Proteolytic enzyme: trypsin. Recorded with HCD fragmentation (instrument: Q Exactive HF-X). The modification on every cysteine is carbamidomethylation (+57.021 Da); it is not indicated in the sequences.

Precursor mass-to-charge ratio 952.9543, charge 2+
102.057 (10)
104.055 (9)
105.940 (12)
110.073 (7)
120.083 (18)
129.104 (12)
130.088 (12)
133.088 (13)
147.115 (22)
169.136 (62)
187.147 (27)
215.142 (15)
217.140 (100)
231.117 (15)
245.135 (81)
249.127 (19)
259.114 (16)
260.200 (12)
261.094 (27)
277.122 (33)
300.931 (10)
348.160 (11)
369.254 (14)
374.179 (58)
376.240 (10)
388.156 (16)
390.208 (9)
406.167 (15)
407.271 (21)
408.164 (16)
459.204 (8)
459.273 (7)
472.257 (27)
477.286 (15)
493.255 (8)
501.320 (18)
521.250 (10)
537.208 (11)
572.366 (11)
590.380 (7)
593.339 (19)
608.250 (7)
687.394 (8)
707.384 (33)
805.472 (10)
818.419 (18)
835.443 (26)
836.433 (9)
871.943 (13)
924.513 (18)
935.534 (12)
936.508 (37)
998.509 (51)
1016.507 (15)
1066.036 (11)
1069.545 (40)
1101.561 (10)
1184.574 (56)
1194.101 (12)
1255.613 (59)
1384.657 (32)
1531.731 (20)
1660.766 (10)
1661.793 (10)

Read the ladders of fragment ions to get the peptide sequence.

Taking the precursor at m/z 952.9543 with its charge of 2+, we get a neutral mass of 1903.894 Da.

With water plus a proton (19.018) as the starting point, the y ladder from the C-terminus reads:
y1 147.115: +128.097 = K
y2 260.200: +113.085 = L/I
y3 407.271: +147.071 = F
y? 593.339: +186.068 = a gap (could be W, or A + D, or E + G, in either order)
y? 707.384: +114.045 = N
y? 835.443: +128.059 = Q
y? 998.509: +163.066 = Y
y? 1069.545: +71.036 = A
y? 1184.574: +115.029 = D
y? 1255.613: +71.039 = A
y? 1384.657: +129.044 = E
y? 1531.731: +147.074 = F
y? 1660.766: +129.035 = E
Remaining mass between the last y ion and MH+: 244.14 = a gap (could be F + P, or L/I + M, in either order)

The b series goes from the N-terminus, and its starting value is a proton (1.007):
b2 245.135: +244.128 = a gap (could be F + P, or L/I + M, in either order)
b3 374.179: +129.044 = E
b4 521.250: +147.071 = F

Result: {244.128}EFEADAYQN{186.068}FLK, incomplete where a mass is shown. L stands for leucine or isoleucine, which have the same mass.

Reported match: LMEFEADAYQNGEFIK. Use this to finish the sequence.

LM weighs 244.125, for the gap of 244.128.
GE weighs 186.064, for the gap of 186.068.
Its calculated mass is 1903.866 Da, and the precursor gives 1903.894.

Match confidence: almost certain
Peak identities:
m/z 217.140: a2
m/z 245.135: b2
m/z 1255.613: y11
m/z 374.179: b3
m/z 1184.574: y10
m/z 998.509: y8
m/z 1069.545: y9
m/z 277.122: EF internal
m/z 707.384: y6
m/z 1384.657: y12
m/z 261.094: ME internal
m/z 835.443: y7
m/z 147.115: y1
m/z 407.271: y3
m/z 1531.731: y13
m/z 593.339: y5
m/z 249.127: EF-CO internal
m/z 818.419: y7-NH3
m/z 120.083: imm F
m/z 388.156: EFE-H2O internal
m/z 259.114: EF-H2O internal
m/z 408.164: MEF internal
m/z 406.167: EFE internal
m/z 130.088: y1-NH3
m/z 129.104: y1-H2O
m/z 260.200: y2
m/z 537.208: MEFE internal
m/z 348.160: FEA internal
m/z 1660.766: y14
m/z 102.057: imm E
m/z 521.250: b4
m/z 390.208: EFI internal
m/z 104.055: imm M
m/z 493.255: a4